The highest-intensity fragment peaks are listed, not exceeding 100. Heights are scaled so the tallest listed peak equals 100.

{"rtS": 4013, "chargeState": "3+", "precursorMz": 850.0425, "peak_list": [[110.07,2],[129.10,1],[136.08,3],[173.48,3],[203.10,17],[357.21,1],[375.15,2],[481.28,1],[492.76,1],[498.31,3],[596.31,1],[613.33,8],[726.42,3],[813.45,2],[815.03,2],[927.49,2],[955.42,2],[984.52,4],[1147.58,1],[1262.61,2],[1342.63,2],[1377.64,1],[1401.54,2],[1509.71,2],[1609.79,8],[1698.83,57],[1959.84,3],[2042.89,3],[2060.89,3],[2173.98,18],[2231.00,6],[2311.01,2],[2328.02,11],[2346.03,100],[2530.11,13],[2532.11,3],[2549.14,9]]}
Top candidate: RLLDDISNGYDDSEDGGHTLGDPS (0.99)
Mods: none; Molecular formula: C104H158N30O45; Theoretical neutral mass: 2547.0997 Da; Precursor error: +2.3 ppm; Cleavages seen: 15 of 23; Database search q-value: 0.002; Species: Homo sapiens; Order not fixed by the main ion series: R1-D4, S13-E14, D15-H18, P23-S24
Labelled peaks:
ion	m/z
b22	2346.03
b20	2173.98
y2	203.10
b22-H2O	2328.02
b5	613.33
b21	2231.00
b9	984.52
b18	1959.84
b6	726.42
b19-H2O	2042.89
b19	2060.89
b4	498.31
immonium Y	136.08
b11	1262.61
y14	1401.54
b8	927.49
y4	375.15
y10	955.42
b7	813.45
b12	1377.64
b9^2+	492.76
b5-NH3	596.31
b10	1147.58
b4-NH3	481.28

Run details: Derived from Homo sapiens. The sample: run type: fraction series; strain: SK-N-MC expressing HLA-A*02:01; material: cells; health: Ewing sarcoma; treatment: untreated; extract: HLA class I peptides (bb7.2 immunoprecipitation); fraction: 10. Protease digestion: not performed. Spectra from Orbitrap Fusion.